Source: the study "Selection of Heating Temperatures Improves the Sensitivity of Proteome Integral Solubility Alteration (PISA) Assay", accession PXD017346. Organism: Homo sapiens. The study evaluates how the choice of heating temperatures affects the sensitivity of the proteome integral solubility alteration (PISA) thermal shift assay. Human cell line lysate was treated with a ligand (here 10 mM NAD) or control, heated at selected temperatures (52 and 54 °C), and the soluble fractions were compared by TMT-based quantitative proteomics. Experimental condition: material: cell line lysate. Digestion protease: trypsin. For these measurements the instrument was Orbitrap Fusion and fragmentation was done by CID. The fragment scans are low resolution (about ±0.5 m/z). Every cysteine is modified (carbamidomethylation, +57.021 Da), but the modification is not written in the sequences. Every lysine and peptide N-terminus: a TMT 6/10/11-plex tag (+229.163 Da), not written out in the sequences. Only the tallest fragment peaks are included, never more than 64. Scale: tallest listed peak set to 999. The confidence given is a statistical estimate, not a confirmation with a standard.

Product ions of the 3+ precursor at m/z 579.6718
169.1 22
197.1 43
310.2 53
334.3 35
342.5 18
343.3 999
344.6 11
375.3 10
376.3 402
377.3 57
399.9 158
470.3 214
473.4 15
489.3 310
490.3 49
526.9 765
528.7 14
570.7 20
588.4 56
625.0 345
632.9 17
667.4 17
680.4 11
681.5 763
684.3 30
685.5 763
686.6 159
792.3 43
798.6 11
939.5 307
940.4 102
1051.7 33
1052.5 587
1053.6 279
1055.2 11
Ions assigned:
376.3	y1
489.3	y2
588.4	y3
685.5	y4
343.3	y4 2+
798.6	y5
399.9	y5 2+
792.3	b5
939.5	b6
470.3	b6 2+
1052.5	b7
526.9	b7 2+
625.0	b9 2+
681.5	b10 2+
377.3	y1 iso1
490.3	y2 iso1
686.6	y4 iso1
940.4	b6 iso1
1053.6	b7 iso1
Sequence: NFDDAFLPVLK
Certainty: near certain, 99%
Not ruled out: none
Error: +1.2 ppm | From protein: Proteasome activator complex subunit 4 (PSME4, Q14997) | Position in protein: 1351-1361 | Organism: Homo sapiens | Precursor neutral mass: 1735.994 Da